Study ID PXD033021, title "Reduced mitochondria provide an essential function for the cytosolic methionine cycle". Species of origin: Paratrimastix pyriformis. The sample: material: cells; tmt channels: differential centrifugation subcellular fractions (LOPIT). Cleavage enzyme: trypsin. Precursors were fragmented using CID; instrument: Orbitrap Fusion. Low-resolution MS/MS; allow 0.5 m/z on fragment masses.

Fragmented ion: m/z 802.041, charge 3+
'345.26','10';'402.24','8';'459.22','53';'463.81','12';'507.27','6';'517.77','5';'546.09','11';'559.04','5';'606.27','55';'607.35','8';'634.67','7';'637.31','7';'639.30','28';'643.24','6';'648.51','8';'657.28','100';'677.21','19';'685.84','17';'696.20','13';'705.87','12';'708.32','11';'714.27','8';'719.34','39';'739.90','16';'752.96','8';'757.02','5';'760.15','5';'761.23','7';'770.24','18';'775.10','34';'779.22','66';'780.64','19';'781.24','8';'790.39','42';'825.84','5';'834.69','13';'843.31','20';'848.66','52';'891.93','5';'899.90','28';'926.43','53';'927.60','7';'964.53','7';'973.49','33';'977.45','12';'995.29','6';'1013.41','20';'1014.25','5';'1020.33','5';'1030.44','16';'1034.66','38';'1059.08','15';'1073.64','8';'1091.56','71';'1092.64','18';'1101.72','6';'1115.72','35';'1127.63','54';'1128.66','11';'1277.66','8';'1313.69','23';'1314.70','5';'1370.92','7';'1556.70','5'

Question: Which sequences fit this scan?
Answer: [TMT6plex]-YEDAAFSNWGGEEIM[Oxidation]GGGIR [0.99]

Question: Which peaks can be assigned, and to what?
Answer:
- 345.26: y3
- 402.24: y4
- 459.22: y5
- 606.27: y6
- 719.34: y7
- 977.45: y9
- 1034.66: y10
- 517.77: y10 2+
- 1091.56: y11
- 546.09: y11 2+
- 1277.66: y12
- 639.30: y12 2+
- 696.20: y13 2+
- 739.90: y14 2+
- 637.31: b3
- 708.32: b4
- 926.43: b6
- 463.81: b6 2+
- 1013.41: b7
- 1127.63: b8
- 1313.69: b9
- 657.28: b9 2+
- 685.84: b10 2+
- 714.27: b11 2+
- 1556.70: b12
- 843.31: b13 2+
- 899.90: b14 2+
- 973.49: b15 2+
- 1030.44: b17 2+
- 1059.08: b18 2+
- 1115.72: b19 2+
- 761.23: b5-H2O
- 834.69: b13-H2O 2+
- 964.53: b15-H2O 2+
- 779.22: b5 or b12 2+
- 848.66: y8 or y16 2+
- 607.35: y6 M+1
- 927.60: b6 M+1
- 1014.25: b7 M+1
- 1092.64: y11 M+1
- 1128.66: b8 M+1
- 1314.70: b9 M+1

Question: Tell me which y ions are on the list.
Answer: y3, y4, y5, y6, y7, y9, y10, y11, y12, y13 and y14.

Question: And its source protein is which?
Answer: E3 ubiquitin-protein ligase HERC2 (PAPYR_6903, A0ABQ8UH86), residues 1969 to 1988.

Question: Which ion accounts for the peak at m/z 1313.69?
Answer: The peak at m/z 1313.69 is b9: the first 9 residues (YEDAAFSNW), charge 1+.